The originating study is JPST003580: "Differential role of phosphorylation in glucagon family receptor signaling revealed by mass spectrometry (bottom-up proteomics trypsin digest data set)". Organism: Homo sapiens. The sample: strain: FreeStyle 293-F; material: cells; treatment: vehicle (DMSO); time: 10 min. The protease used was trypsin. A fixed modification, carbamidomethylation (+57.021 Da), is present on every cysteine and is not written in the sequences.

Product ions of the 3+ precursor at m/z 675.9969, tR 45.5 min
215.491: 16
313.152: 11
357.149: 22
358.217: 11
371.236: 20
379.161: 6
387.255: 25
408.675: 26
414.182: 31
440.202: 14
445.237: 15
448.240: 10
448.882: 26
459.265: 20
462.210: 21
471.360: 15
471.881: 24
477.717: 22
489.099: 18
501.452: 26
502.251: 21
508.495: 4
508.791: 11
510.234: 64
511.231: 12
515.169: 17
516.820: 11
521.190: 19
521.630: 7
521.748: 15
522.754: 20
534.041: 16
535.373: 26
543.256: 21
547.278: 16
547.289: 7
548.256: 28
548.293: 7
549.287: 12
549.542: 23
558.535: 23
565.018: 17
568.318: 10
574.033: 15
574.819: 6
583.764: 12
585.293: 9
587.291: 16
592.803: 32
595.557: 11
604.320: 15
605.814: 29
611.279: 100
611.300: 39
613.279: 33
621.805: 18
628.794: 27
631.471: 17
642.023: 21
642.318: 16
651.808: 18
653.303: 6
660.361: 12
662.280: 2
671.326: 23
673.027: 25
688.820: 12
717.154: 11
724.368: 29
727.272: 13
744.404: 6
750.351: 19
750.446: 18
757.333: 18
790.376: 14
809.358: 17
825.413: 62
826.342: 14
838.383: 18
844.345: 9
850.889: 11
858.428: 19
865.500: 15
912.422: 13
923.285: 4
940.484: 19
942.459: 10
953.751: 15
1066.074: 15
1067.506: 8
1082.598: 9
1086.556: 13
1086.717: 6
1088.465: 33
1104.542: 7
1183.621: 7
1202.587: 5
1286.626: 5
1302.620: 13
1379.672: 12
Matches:
1. VHYENNSPFLTITSM[Oxidation]TR (prob. 90%)
PTMs: oxidation on M15 | Elemental formula: C88H136N24O29S | Calculated monoisotopic mass: 2024.9626 Da | Mass error: +3.1 ppm | Matched intensity: 24% | Precursor neutral mass: 2024.969 Da | Order taken from the database: V1-N6, P8-F9, S14-R17
Ions assigned:
- 379.161: b(6)^2+
- 462.210: b(8)-18^2+
- 510.234: y(4)
- 511.231: b(4)-18
- 611.279: y(5)
- 651.808: b(11)^2+
- 724.368: y(6)
- 750.351: b(13)-17^2+
- 757.333: b(6)
- 825.413: y(7)
- 826.342: b(7)-18
- 844.345: b(7)
- 1088.465: b(9)
- 1302.620: b(11)